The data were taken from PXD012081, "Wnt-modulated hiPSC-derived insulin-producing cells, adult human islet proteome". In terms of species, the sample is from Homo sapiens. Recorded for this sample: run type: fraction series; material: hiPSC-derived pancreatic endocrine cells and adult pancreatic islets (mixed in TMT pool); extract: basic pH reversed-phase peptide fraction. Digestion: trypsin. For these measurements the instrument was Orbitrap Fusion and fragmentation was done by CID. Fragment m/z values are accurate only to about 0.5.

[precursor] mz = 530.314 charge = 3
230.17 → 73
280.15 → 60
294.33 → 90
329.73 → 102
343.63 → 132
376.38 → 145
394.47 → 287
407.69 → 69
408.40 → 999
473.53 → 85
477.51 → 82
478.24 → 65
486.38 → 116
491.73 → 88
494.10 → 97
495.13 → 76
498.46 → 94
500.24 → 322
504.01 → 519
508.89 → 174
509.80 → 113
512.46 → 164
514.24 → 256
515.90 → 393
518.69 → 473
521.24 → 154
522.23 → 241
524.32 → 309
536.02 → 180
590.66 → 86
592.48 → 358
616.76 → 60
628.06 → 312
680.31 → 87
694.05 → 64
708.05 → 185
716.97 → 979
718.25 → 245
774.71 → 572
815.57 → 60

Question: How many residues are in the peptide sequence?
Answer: The peptide is 10 residues long.

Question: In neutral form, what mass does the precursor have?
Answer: By the relation M = (m/z − 1.00728) × 3, M is 1587.920 Da.

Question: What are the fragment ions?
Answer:
b3 2+	408.40
b7 2+	592.48
b5 2+	500.24
b8 2+	628.06
p-H2O 3+	524.32
b9 2+	708.05
b6 2+	536.02
b1 2+	294.33
b3	815.57

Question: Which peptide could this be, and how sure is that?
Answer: [TMT6plex]-K[TMT6plex]VEPSALAC[Carbamidomethyl]R
Assignment confidence: firm
Next best: -

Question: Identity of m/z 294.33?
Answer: It is b1 2+ at m/z 294.33: the first residue (K), charge 2+.

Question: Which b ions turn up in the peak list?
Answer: b1, b3, b5, b6, b7, b8 and b9.

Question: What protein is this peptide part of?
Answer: Lysine-specific demethylase 3A (KDM3A, Q9Y4C1), residues 471 to 480.

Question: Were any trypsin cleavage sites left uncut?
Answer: 1 altogether: after K1.